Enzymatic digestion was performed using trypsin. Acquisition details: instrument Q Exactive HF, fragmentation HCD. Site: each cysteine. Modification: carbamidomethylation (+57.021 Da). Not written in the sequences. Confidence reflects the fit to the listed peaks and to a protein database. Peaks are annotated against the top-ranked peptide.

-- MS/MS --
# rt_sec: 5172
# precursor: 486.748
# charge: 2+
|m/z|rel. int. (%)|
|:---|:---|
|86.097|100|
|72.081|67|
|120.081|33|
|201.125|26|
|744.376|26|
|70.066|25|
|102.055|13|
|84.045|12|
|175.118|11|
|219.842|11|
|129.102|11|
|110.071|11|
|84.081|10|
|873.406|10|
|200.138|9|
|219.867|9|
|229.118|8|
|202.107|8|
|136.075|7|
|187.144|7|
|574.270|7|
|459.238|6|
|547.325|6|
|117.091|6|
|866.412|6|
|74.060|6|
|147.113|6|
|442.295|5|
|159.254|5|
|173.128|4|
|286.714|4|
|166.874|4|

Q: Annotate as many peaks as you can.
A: 175.118: y(1) +R; 459.238: y(3) +FH; 574.270: y(4) +D; 744.376: y(6) +GL; 873.406: y(7) +E; 229.118: b(2) +VE; 201.125: a(2); 72.081: imm(V); 84.045: imm(E-H2O); 86.097: imm(L/I); 102.055: imm(E); 110.071: imm(H); 120.081: imm(F)

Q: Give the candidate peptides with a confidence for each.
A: VEGLDFHR
Assignment confidence: 95%
Competing matches: none found